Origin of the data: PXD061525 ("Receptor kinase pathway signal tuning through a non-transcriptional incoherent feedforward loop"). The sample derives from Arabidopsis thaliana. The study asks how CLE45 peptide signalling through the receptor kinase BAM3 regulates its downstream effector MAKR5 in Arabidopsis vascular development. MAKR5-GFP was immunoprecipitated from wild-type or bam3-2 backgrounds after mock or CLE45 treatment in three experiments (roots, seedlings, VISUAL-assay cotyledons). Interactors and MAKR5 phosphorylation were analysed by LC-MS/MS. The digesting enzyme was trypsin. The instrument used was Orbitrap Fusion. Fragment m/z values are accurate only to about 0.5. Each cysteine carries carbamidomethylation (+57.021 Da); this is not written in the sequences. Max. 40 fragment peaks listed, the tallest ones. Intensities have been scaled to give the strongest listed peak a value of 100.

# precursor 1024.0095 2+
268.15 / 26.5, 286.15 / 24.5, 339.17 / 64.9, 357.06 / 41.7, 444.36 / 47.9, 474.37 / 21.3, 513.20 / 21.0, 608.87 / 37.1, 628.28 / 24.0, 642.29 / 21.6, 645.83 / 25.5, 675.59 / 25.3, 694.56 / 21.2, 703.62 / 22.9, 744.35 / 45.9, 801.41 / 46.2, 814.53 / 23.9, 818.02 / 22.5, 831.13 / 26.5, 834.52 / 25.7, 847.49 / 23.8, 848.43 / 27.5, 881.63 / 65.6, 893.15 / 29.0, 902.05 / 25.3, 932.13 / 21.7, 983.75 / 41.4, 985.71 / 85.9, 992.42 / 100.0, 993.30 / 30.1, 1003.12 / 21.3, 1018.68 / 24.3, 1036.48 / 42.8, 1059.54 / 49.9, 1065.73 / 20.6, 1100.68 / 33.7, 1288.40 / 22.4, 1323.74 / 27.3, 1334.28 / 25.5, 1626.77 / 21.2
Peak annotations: 268.15 is b(3)-H2O, 286.15 is b(3), 339.17 is b(4)-H2O, 357.06 is b(4), 444.36 is b(5), 513.20 is b(6)-H2O, 642.29 is b(7)-H2O, 694.56 is y(13)²⁺, 847.49 is y(7), 881.63 is y(17)²⁺, 932.13 is y(18)²⁺, 1100.68 is y(10)
Matches:
1. (+42.01)-AATASSEASEGPVM(+15.99)GLINKR - fairly high
Molecular formula: C84H143N25O32S | Calculated mass: 2046.0052 Da | Precursor error: -0.4 ppm | Share of listed intensity explained: 31% | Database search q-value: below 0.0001 | Measured neutral mass: 2046.004 Da | Stretches of unproven order: A1-A2, S6-E7, A8-E10, G11-V13, M14-R20